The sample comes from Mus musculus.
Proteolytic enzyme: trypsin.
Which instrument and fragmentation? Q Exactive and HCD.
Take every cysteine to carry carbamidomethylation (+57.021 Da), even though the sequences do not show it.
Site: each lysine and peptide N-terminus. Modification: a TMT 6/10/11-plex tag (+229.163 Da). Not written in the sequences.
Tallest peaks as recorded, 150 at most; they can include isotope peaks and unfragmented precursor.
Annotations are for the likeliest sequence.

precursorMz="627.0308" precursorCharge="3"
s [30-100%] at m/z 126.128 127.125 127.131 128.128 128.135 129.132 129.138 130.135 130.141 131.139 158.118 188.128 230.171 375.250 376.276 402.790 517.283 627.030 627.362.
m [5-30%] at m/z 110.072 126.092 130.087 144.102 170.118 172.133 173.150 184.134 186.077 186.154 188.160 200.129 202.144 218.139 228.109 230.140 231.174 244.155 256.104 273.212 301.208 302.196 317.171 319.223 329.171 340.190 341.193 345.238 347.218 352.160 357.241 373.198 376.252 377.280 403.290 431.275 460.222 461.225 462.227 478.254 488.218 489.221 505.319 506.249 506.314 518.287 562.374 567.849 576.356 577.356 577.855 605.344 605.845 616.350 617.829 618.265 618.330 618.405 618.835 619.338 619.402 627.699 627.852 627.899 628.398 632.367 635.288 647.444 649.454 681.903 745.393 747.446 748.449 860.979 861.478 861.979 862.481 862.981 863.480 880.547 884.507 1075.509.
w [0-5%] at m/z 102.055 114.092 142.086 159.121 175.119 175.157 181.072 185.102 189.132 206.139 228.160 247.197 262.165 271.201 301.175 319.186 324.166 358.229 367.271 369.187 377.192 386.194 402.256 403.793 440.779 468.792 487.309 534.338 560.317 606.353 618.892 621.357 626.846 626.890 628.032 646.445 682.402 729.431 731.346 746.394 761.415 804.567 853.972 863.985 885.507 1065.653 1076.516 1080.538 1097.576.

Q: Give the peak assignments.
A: 230.171 (whole tag), 127.125 (reporter ion), 129.132 (reporter ion), 128.128 (reporter ion), 127.131 (reporter ion), 130.135 (reporter ion), 128.135 (reporter ion), 627.362 (parent+++ isotope), 129.138 (reporter ion), 376.276 (y1), 130.141 (reporter ion), 402.790 (y3++), 126.128 (reporter ion), 131.139 (reporter ion), 517.283 (b3), 627.030 (parent+++), 627.699 (parent+++ 2nd isotope), 301.208 (b1), 231.174 (whole tag isotope), 403.290 (y3++ isotope), 1075.509 (b8), 616.350 (b4), 273.212 (a1), 681.903 (y8++), 377.280 (y1 isotope), 518.287 (b3 isotope), 745.393 (b5), 567.849 (y6++), 632.367 (y7++), 621.357 (parent-NH3+++), 403.793 (y3++ 2nd isotope), 402.256 (b2), 102.055 (E immonium), 1076.516 (b8 isotope), 746.394 (b5 isotope), 628.032 (parent+++ 3rd isotope), 804.567 (y3), 682.402 (y8++ isotope), 367.271 (y2++)

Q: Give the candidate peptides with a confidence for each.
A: ATDVESQDAKK
Conf.: high

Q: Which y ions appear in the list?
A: y1, y2, y3, y6, y7 and y8.

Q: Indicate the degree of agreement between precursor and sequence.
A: The calculated m/z comes out at 627.0295, for an error of +2.1 ppm.